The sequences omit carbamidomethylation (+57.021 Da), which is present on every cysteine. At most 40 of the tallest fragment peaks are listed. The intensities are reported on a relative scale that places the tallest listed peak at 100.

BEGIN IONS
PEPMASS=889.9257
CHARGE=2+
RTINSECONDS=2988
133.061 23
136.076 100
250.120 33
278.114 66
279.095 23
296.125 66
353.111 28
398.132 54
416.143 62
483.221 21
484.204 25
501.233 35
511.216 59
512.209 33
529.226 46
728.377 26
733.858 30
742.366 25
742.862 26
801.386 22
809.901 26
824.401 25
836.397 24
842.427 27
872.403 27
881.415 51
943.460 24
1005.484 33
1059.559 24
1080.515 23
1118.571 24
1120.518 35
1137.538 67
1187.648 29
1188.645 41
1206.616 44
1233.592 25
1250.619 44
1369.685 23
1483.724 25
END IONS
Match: EDGNILGHKLEYNYN [firm]
Modified residues: none; Calculated mass: 1777.8271 Da; Mass error: +5.5 ppm; Backbone bonds with an ion: 9 of 14; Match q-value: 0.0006; Protein's organism: Aequorea victoria; Observed mass: 1777.837 Da; Cleavage: one end was not made by the enzyme; Stretches of unproven order: E1-N4, K9-E11
Fragment matches: 136.076 imm Y | 1137.538 y9 | 278.114 y2-H2O | 296.125 y2 | 416.143 b4 | 511.216 b5-H2O | 398.132 b4-H2O | 881.415 precursor-NH3^2+ | 529.226 b5 | 1250.619 y10 | 1206.616 b11 | 501.233 a5 | 1120.518 y9-NH3 | 733.858 b13-NH3^2+ | 742.862 b13^2+ isotope | 1233.592 y10-NH3 | 1483.724 b13 | 742.366 b13^2+ | 836.397 b8 | 943.460 y7 | 1059.559 b10-H2O | 133.061 y1 | 1369.685 b12 | 1080.515 y8 | 279.095 y2-NH3

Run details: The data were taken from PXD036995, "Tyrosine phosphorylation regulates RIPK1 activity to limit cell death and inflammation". Organism of origin: Homo sapiens. Experimental condition: strain: HEK293T; material: cells; genotype: overexpression of Flag-tagged human RIPK1; treatment: anti-Flag pull-down of Flag-RIPK1; extract: anti-Flag immunoprecipitate, in-gel tryptic digest. Enzyme: trypsin. Fragmentation: HCD; instrument: Orbitrap Fusion.